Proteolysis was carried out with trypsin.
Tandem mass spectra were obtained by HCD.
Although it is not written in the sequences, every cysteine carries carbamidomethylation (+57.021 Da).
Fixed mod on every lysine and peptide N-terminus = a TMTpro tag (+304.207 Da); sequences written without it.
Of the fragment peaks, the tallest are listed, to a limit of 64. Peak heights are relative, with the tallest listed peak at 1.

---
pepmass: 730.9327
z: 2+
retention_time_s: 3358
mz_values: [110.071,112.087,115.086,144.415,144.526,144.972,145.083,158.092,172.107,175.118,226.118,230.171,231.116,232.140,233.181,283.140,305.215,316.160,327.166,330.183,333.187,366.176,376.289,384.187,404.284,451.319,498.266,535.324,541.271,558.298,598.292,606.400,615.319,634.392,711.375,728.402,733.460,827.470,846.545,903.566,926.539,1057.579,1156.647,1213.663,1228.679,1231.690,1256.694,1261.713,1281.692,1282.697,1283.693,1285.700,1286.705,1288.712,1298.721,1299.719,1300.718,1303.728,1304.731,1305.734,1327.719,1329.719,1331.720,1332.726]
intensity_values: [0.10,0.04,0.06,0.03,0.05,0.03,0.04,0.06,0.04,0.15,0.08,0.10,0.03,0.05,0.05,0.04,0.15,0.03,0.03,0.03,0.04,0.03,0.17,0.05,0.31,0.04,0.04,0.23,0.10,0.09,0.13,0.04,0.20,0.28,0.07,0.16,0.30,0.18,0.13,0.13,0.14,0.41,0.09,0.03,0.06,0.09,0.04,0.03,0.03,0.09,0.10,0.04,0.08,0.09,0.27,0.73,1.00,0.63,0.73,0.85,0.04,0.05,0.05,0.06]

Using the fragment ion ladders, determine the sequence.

Precursor m/z = 730.9327, charge = 2+, neutral mass = 1459.851 Da.

y-ion series, C-terminus onward, starting at 19.018 (water plus a proton):
y1 175.118: +156.100 = R
y2 232.140: +57.022 = G
y3 333.187: +101.047 = T
y5 558.298: +225.111 = possibly P + Q (order not shown)
y6 615.319: +57.021 = G
y7 728.402: +113.083 = L/I
y8 827.470: +99.068 = V
y9 926.539: +99.069 = V
y10 1057.579: +131.040 = M
Remainder from the last y ion to MH+: 403.28 = V with the terminal +304.21

b series, N-terminal residue first, counted from a proton (1.007):
b1 404.284: +403.277 = V with the terminal +304.21
b2 535.324: +131.040 = M
b3 634.392: +99.068 = V
b4 733.460: +99.068 = V
b5 846.545: +113.085 = L/I
b6 903.566: +57.021 = G

What the steps support is VMVVLG[225.111]TGR; they leave the rest open. Leu and Ile weigh the same, so both are written L.

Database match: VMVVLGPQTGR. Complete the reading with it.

Gap 225.111 -> PQ (225.111)
The peptide's calculated mass is 1459.851 Da.

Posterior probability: 99%
Peak assignments: 112.087 (imm. R-NH3); 158.092 (y1-NH3); 175.118 (y1); 232.140 (y2); 283.140 (int(GPQ)); 305.215 (tag ion); 316.160 (y3-NH3); 327.166 (int(PQT)); 330.183 (int(MVV)); 333.187 (y3); 376.289 (a1); 384.187 (int(GPQT)); 404.284 (b1); 535.324 (b2); 541.271 (y5-NH3); 558.298 (y5); 598.292 (y6-NH3); 606.400 (a3); 615.319 (y6); 634.392 (b3); 711.375 (y7-NH3); 728.402 (y7); 733.460 (b4); 827.470 (y8); 846.545 (b5); 903.566 (b6); 926.539 (y9); 1057.579 (y10)